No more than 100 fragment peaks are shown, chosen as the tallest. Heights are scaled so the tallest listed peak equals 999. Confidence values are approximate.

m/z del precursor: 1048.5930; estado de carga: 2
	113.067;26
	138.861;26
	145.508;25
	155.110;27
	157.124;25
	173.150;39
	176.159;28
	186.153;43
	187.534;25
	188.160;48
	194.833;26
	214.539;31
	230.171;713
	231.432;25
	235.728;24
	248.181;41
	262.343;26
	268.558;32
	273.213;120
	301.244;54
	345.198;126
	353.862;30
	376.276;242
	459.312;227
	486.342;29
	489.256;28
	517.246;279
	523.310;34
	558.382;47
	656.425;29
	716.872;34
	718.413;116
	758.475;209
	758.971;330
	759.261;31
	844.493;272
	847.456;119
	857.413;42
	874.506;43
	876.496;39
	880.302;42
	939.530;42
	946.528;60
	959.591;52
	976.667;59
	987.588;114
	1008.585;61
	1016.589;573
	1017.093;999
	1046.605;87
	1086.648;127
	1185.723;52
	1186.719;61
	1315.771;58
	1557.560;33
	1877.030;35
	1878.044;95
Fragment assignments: [(376.276, "y(1) +K[+229.1629]"), (523.310, "y(2) +M[+15.9949]"), (876.496, "y(11)++"), (345.198, "b(1) +[+229.1629]-D"), (517.246, "b(3) +GD"), (874.506, "b(4) +K[+229.1629]"), (987.588, "b(5) +L"), (1086.648, "b(6) +V"), (1185.723, "b(7) +V"), (459.312, "y(2)-CH4SO"), (558.382, "y(3)-CH4SO"), (718.413, "y(4)-CH4SO"), (847.456, "y(5)-CH4SO"), (946.528, "y(6)-CH4SO"), (844.493, "y(11)-CH4SO++"), (489.256, "a(3)"), (959.591, "a(5)"), (1016.589, "precursor-CH4SO++"), (230.171, "intact tag"), (1017.093, "precursor-CH4SO++ isotope"), (1186.719, "b(7) isotope")]
Top hit: [+229.1629]-DGDK[+229.1629]LVVEC[+57.0215]VM[+15.9949]K[+229.1629]
Confidence in the match: 99%
Also possible: none
Mods: a TMT 6/10/11-plex tag on the N-terminus, a TMT 6/10/11-plex tag on K4, carbamidomethylation on C9, oxidation on M11 and a TMT 6/10/11-plex tag on K12
Formula: C82[13C]12H161N18[15N]3O27S2
Precursor error: +4.2 ppm
Matched intensity: 69%
Cleavages seen: 8 of 11
Precursor neutral mass: 2095.171 Da
Order not shown by the fragments: G2-D3, E8-V10

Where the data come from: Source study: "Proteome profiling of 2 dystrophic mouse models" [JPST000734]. Sample source (organism): Mus musculus. The protease here was trypsin. Spectra were recorded on Q Exactive using HCD fragmentation.